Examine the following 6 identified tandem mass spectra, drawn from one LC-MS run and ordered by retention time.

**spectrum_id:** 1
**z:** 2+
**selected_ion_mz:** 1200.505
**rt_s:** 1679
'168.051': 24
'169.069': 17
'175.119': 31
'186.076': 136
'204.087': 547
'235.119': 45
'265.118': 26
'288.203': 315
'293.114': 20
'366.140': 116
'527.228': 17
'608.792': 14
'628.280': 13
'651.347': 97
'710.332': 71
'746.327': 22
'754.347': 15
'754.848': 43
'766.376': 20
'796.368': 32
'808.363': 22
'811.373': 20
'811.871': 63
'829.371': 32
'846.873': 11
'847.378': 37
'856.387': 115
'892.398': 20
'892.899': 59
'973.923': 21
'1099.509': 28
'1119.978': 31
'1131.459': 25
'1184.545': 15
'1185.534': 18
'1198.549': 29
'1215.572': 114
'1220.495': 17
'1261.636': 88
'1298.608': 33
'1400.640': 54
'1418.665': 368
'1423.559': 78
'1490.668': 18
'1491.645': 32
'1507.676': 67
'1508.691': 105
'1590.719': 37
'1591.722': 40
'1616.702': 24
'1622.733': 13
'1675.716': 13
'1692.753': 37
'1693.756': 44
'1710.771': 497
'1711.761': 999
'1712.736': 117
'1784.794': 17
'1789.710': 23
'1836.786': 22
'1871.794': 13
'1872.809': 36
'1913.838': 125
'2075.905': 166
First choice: YEPHTN(HexNAc2Hex3)DTFDLR, very likely, 90%
Modifications: an N-glycan of composition HexNAc2Hex3 on N6 | Intensity explained: 66% | Protein: Uncharacterized protein (SMACR_01511, A0A8S8ZJU7)
Interpreted peaks: 1711.761 -> Y1 13C, 204.087 -> HexNAc oxonium, 1710.771 -> Y1, 288.203 -> y2, 2075.905 -> Y3, 186.076 -> HexNAc-H2O oxonium, 1913.838 -> Y2, 366.140 -> HexHexNAc oxonium, 1215.572 -> y10, 1508.691 -> Y0 13C, 651.347 -> y5, 1507.676 -> Y0, 235.119 -> internal-PH, 175.119 -> y1, 1198.549 -> y10-NH3, 265.118 -> a2, 766.376 -> y6, 293.114 -> b2, 1220.495 -> b10, 527.228 -> b4, 754.347 -> Y0++, 628.280 -> b5

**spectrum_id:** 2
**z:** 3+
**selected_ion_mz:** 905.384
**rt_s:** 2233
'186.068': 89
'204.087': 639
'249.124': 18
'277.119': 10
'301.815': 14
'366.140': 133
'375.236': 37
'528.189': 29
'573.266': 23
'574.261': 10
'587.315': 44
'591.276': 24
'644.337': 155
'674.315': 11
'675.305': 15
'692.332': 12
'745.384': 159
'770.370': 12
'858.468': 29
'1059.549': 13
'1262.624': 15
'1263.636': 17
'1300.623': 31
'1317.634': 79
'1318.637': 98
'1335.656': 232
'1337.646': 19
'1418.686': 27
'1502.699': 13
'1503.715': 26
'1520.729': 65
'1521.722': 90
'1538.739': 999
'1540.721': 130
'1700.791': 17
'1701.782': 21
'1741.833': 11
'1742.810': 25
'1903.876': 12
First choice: EFSN(HexNAc2Hex6)LTGPDSIR, very likely, 90%
Modifications: an N-glycan of composition HexNAc2Hex6 on N4 | Intensity explained: 76% | Protein: Attractin/MKLN-like beta-propeller domain-containing protein (SMACR_08932, A0A8S8ZS68)
Interpreted peaks: 1538.739 -> Y1, 204.087 -> HexNAc oxonium, 1335.656 -> Y0, 745.384 -> y7, 644.337 -> y6, 366.140 -> HexHexNAc oxonium, 587.315 -> y5, 375.236 -> y3, 858.468 -> y8, 528.189 -> Hex2HexNAc oxonium, 591.276 -> b5, 573.266 -> b5-H2O, 249.124 -> a2, 675.305 -> b6-NH3, 1059.549 -> y10, 692.332 -> b6, 1903.876 -> Y3, 674.315 -> b6-H2O, 277.119 -> b2

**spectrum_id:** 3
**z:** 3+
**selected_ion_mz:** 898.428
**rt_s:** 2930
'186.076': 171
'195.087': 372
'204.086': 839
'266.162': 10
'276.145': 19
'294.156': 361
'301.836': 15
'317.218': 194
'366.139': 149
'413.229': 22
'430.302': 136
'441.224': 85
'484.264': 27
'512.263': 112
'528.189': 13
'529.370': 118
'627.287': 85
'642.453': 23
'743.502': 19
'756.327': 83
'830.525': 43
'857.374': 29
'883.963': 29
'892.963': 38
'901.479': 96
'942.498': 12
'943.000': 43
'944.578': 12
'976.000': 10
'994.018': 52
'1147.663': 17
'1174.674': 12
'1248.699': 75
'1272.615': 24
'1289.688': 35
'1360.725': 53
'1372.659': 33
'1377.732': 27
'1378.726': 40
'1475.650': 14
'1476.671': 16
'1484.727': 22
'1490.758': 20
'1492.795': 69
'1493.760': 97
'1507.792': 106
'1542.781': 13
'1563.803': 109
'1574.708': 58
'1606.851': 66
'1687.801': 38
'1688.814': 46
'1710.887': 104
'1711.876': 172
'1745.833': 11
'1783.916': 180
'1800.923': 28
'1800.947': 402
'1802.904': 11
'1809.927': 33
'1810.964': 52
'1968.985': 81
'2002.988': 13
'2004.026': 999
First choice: GHVFADETN(HexNAc2Hex3)STIVIGLK, very likely, 90%
Modifications: an N-glycan of composition HexNAc2Hex3 on N9 | Intensity explained: 74% | Protein: triacylglycerol lipase (SMACR_02199, A0A8S8ZSX2)
Interpreted peaks: 2004.026 -> Y1, 204.086 -> HexNAc oxonium, 1800.947 -> Y0, 195.087 -> b2, 294.156 -> b3, 317.218 -> y3, 186.076 -> HexNAc-H2O oxonium, 366.139 -> HexHexNAc oxonium, 430.302 -> y4, 529.370 -> y5, 512.263 -> b5, 1507.792 -> y14, 441.224 -> b4, 627.287 -> b6, 756.327 -> b7, 1606.851 -> y15, 1360.725 -> y13, 830.525 -> y8, 1289.688 -> y12, 857.374 -> b8, 484.264 -> a5, 642.453 -> y6, 1484.727 -> b14, 413.229 -> a4, 1490.758 -> y14-NH3, 276.145 -> b3-H2O, 743.502 -> y7, 528.189 -> Hex2HexNAc oxonium, 1174.674 -> y11, 944.578 -> y9, 266.162 -> a3

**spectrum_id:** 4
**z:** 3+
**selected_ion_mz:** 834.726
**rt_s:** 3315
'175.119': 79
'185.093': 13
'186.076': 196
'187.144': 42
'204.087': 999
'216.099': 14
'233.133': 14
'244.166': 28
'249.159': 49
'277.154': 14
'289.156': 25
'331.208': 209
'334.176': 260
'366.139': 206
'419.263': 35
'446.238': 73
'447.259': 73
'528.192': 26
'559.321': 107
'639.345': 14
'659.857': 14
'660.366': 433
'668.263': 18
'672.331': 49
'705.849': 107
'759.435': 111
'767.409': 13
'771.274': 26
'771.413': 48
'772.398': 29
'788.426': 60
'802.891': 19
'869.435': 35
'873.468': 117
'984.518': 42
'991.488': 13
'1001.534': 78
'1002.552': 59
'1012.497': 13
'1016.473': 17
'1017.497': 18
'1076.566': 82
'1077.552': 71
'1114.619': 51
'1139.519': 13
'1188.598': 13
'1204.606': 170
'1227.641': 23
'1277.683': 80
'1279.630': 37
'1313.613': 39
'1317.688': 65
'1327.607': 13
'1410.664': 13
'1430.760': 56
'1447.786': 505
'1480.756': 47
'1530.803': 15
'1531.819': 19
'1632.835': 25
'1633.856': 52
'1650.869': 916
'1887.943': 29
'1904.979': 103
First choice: GIYIQN(HexNAc2Hex4)VTLDGVR, very likely, 90%
Modifications: an N-glycan of composition HexNAc2Hex4 on N6 | Intensity explained: 78% | Protein: Glycoside hydrolase family 92 protein (SMACR_00804, A0A8S8ZV75)
Interpreted peaks: 204.087 -> HexNAc oxonium, 1650.869 -> Y1, 1447.786 -> Y0, 660.366 -> y6, 334.176 -> b3, 331.208 -> y3, 366.139 -> HexHexNAc oxonium, 186.076 -> HexNAc-H2O oxonium, 873.468 -> y8, 759.435 -> y7, 559.321 -> y5, 1277.683 -> y11, 175.119 -> y1, 1001.534 -> y9, 446.238 -> y4, 447.259 -> b4, 788.426 -> b7, 1002.552 -> b9, 1114.619 -> y10, 249.159 -> internal-IY-CO, 672.331 -> b6-NH3, 984.518 -> y9-NH3, 419.263 -> a4, 528.192 -> Hex2HexNAc oxonium, 277.154 -> internal-IY, 639.345 -> y11++

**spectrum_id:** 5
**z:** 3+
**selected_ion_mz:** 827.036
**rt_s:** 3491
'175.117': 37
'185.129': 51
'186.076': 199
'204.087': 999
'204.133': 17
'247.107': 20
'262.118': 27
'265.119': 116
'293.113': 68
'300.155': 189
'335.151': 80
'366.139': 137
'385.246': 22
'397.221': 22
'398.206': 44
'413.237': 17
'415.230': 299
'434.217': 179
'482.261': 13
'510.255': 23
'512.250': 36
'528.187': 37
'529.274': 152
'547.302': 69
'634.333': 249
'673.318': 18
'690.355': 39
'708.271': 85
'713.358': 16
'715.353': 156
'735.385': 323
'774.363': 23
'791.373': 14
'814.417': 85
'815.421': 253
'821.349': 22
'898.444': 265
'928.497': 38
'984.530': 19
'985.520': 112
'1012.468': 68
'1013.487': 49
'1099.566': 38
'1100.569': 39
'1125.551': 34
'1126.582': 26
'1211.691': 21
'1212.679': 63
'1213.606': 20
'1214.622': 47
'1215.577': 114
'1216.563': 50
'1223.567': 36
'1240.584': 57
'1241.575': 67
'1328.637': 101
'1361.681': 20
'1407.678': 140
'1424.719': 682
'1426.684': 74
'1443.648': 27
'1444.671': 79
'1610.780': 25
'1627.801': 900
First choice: AIDLN(HexNAc2Hex4)YTSIVC(cam)R, very likely, 90%
Modifications: an N-glycan of composition HexNAc2Hex4 on N5 and carbamidomethylation on C11 | Intensity explained: 67% | Protein: Uncharacterized protein (SMACR_01511, A0A8S8ZJU7)
Interpreted peaks: 204.087 -> HexNAc oxonium, 1627.801 -> Y1, 1424.719 -> Y0, 735.385 -> y6, 898.444 -> y7, 634.333 -> y5, 186.076 -> HexNAc-H2O oxonium, 300.155 -> b3, 434.217 -> y3, 366.139 -> HexHexNAc oxonium, 265.119 -> internal-YT, 814.417 -> Y1++, 335.151 -> y2, 547.302 -> y4, 1240.584 -> y10, 185.129 -> b2, 690.355 -> b6, 175.117 -> y1, 528.187 -> Hex2HexNAc oxonium, 1223.567 -> y10-NH3, 1125.551 -> y9, 774.363 -> b7-NH3, 510.255 -> b5-NH3, 385.246 -> a4, 247.107 -> internal-YT-H2O, 673.318 -> b6-NH3, 413.237 -> b4

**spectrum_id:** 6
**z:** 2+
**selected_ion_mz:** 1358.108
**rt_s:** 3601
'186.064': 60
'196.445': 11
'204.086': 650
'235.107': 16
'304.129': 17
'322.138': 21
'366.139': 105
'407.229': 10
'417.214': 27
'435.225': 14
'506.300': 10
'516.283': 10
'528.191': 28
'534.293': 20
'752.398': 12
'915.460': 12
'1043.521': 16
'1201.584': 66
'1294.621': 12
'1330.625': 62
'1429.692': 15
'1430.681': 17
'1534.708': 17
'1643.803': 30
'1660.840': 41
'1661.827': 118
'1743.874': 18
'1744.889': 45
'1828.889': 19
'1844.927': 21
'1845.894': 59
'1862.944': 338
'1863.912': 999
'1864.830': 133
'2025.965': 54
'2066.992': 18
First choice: YASLVEGTGAYFLN(HexNAc2Hex4)R, very likely, 90%
Modifications: an N-glycan of composition HexNAc2Hex4 on N14 | Intensity explained: 64% | Protein: superoxide dismutase (SMACR_00396, A0A8S8ZVL3)
Interpreted peaks: 1863.912 -> Y1, 204.086 -> HexNAc oxonium, 366.139 -> HexHexNAc oxonium, 1660.840 -> Y0, 528.191 -> Hex2HexNAc oxonium, 417.214 -> b4-H2O, 322.138 -> b3, 534.293 -> b5, 2066.992 -> Y2, 304.129 -> b3-H2O, 235.107 -> b2, 435.225 -> b4, 506.300 -> a5, 407.229 -> a4, 516.283 -> b5-H2O

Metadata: The biological source of the sample is Sordaria macrospora. Sample conditions: strain: R19027 (wild type); genotype: wild type; genome: PRJNA391581; material: mycelium; time: 7 days; medium: BMM liquid medium; method: trypsin digestion, pH 8. Proteolysis was carried out with trypsin.